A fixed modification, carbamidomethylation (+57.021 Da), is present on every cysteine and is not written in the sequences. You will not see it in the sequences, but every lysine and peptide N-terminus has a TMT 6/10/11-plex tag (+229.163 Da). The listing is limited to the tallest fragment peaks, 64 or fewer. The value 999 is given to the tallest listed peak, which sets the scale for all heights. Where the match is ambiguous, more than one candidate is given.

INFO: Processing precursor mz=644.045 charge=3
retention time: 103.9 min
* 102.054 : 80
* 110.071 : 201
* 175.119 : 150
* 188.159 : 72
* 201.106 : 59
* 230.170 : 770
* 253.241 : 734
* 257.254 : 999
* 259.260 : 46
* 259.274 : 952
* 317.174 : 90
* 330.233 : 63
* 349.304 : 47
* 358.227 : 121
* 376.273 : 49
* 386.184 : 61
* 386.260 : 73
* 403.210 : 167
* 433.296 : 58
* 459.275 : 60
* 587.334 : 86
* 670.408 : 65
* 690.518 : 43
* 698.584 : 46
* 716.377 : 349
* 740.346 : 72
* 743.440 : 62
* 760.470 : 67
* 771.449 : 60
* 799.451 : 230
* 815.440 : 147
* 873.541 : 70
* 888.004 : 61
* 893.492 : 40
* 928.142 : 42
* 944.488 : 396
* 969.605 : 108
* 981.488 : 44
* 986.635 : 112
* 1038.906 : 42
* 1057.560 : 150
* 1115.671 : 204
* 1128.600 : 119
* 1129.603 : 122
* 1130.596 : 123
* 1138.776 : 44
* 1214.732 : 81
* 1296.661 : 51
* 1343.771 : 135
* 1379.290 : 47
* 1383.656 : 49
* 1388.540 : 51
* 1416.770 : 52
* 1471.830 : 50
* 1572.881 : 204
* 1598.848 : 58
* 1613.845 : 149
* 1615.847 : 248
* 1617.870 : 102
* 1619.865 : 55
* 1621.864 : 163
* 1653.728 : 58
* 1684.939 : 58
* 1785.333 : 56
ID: QTQEVELIKPMR [near certain, 99%]
Explained intensity: 39%; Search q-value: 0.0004; Residues the ladder does not order: P10-M11
Matched peaks: 102.05 -> immonium E; 175.12 -> y1; 230.17 -> cleaved tag; 330.23 -> a1; 358.23 -> b1; 386.18 -> y3-NH3; 403.21 -> y3; 459.28 -> b2; 587.33 -> b3; 716.38 -> b4; 743.44 -> y4-NH3; 760.47 -> y4; 815.44 -> b5; 873.54 -> y5; 944.49 -> b6; 969.61 -> y6-NH3; 986.64 -> y6; 1057.56 -> b7; 1115.67 -> y7; 1214.73 -> y8; 1343.77 -> y9; 1471.83 -> y10; 1572.88 -> y11

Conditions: Origin (species): Mytilus galloprovincialis. The sample: run type: fraction series; material: gills; mixed conditions: control, solvent control (acetone) and TDCPP 10 µg/L at 7 and 28 days; extract: high pH reversed-phase peptide fraction; fraction: fraction 5. Proteolytic enzyme: trypsin. The mass spectrometer was LTQ Orbitrap Elite.